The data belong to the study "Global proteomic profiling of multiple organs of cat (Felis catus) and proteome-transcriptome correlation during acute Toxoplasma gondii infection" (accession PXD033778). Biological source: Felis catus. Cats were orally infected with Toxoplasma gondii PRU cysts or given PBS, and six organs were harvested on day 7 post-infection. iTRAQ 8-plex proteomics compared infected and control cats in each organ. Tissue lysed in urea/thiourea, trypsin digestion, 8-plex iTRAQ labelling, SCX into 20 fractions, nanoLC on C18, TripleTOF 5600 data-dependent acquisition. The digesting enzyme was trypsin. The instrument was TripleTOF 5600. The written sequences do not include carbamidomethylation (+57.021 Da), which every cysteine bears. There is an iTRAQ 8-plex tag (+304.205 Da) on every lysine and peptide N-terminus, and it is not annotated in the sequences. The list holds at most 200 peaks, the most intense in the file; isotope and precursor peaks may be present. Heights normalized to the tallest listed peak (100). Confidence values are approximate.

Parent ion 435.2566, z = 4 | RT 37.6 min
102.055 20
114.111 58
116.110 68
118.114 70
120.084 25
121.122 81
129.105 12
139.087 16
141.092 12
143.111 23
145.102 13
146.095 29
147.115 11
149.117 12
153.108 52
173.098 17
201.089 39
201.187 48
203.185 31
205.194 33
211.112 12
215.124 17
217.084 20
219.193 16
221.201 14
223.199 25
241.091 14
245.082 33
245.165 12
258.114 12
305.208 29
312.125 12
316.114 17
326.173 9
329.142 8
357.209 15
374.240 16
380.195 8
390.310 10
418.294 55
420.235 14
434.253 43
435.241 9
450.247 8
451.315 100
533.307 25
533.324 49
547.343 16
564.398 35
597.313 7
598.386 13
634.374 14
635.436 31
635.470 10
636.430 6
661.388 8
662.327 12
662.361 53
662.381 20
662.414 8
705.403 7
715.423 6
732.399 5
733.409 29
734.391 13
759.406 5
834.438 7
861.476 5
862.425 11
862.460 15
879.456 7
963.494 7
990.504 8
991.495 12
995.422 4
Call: LDEAEQLALK
Match confidence: uncertain, 50%
Also possible: LDEAEQIALK, uncertain, 50%
Leucine and isoleucine cannot be told apart here.
Measured neutral mass: 1736.997 Da
Peak annotations, assuming the first: 102.055 [Imm-E] | 114.111 [tag reporter] | 116.110 [tag reporter] | 118.114 [tag reporter] | 121.122 [tag reporter] | 316.114 [int DEA] | 329.142 [int AEQ] | 418.294 [b1] | 451.315 [y1] | 533.324 [b2] | 564.398 [y2] | 634.374 [a3] | 635.436 [y3] | 662.361 [b3] | 990.504 [b6]